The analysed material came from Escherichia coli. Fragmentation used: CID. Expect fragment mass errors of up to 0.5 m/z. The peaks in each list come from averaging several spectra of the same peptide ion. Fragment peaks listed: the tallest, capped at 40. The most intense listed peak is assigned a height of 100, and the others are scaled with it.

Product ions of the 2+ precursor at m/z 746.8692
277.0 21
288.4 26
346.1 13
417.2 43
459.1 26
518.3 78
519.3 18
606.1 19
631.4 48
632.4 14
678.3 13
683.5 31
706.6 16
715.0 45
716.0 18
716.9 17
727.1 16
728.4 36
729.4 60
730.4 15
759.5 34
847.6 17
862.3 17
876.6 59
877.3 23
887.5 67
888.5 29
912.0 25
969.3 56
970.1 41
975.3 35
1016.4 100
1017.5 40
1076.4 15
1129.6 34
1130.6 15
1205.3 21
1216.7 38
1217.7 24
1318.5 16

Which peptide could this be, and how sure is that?
M(+15.99)ESIEQQLTELR, 0.99

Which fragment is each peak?
b2 277.0, y2 288.4, b3-H2O 346.1, y3 417.2, b4-H2O 459.1, y4 518.3, y4 iso1 519.3, b5 606.1, y5 631.4, y5 iso1 632.4, y6 759.5, b7 862.3, y7 887.5, y7 iso1 888.5, b8 975.3, y8 1016.4, y8 iso1 1017.5, b9 1076.4, y9 1129.6, y9 iso1 1130.6, b10 1205.3, y10 1216.7, y10 iso1 1217.7, b11 1318.5

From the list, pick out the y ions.
y2, y3, y4, y5, y6, y7, y8, y9 and y10.

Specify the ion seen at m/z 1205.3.
The peak at m/z 1205.3 comes from b10, that is, the first 10 residues (MESIEQQLTE), charge 1+.